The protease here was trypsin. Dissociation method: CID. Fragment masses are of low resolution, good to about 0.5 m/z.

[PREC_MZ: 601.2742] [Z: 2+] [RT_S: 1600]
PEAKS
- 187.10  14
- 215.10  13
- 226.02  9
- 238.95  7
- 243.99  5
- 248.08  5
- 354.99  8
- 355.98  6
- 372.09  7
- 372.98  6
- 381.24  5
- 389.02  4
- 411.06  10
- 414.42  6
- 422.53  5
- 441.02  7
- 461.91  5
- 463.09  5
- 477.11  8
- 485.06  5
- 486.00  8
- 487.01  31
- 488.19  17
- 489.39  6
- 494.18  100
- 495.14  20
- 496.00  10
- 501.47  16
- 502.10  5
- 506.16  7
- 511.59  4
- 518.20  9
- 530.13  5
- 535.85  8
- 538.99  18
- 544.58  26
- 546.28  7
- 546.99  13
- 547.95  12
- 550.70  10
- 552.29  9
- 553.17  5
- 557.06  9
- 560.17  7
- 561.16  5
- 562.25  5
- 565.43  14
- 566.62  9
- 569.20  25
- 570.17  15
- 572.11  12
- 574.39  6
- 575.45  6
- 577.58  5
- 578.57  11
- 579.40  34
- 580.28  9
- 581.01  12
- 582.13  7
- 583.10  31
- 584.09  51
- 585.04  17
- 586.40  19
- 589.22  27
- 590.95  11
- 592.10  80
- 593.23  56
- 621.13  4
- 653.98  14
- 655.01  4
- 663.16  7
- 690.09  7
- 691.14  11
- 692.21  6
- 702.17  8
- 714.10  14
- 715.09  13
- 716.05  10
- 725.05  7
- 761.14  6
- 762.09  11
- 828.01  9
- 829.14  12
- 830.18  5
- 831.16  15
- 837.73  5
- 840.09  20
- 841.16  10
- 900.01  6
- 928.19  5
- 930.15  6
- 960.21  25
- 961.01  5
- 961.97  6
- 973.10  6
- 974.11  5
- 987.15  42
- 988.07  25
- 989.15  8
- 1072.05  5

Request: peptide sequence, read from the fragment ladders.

The uncharged mass of the precursor at m/z 601.2742 (2+) is 1200.534 Da.

The y ladder begins at 19.018 (water plus a proton) and is read from the C-terminus:
y2 248.08: +229.06 = a gap that may be D + N, or K/Q + T (this step gives no order)
y3 411.06: +162.98 = Y
y4 538.99: +127.93 = K/Q
y5 653.98: +114.99 = D
y6 725.05: +71.07 = A
y7 840.09: +115.04 = D
y8 987.15: +147.06 = a gap consistent with F, or M(+15.99)
MH+ exceeds the last y ion by 214.39, corresponding to a gap that may be D + V, or L/I + T (this step gives no order)

Reading the b ions from the N-terminus, with a proton (1.007) as the start:
b2 215.10: +214.09 = a gap that may be D + V, or L/I + T (this step gives no order)
b4 477.11: +262.01 = a gap that may be D + F, or D + M(+15.99), or M + M, or V + Y (this step gives no order)
b 663.16: +186.05 = a gap that may be W, or A + D, or E + G, or S + V (this step gives no order)

The steps fix [214.09 Da][147.06 Da]DAD(K/Q)Y[229.06 Da], where a mass stands for residues that they leave open.

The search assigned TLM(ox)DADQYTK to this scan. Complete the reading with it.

214.09 Da is TL, whose residues add up to 214.132.
147.06 Da is M(ox), whose residues add up to 147.035.
229.06 Da is TK, whose residues add up to 229.143.
Whole peptide: calculated 1200.533 Da, measured 1200.534.

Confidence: confident, 99%
Peak identities: 248.08: y2+ +TK | 411.06: y3+ +Y | 538.99: y4+ +Q | 653.98: y5+ +D | 725.05: y6+ +A | 840.09: y7+ +D | 987.15: y8+ +M(ox) | 494.18: y8++ | 550.70: y9++ +L | 215.10: b2+ +TL | 477.11: b4+ +M(ox)D | 663.16: b6+ +AD | 530.13: b5-H2O+ | 187.10: a2+ | 592.10: precursor-H2O++ | 655.01: y5+ 13C | 841.16: y7+ 13C | 988.07: y8+ 13C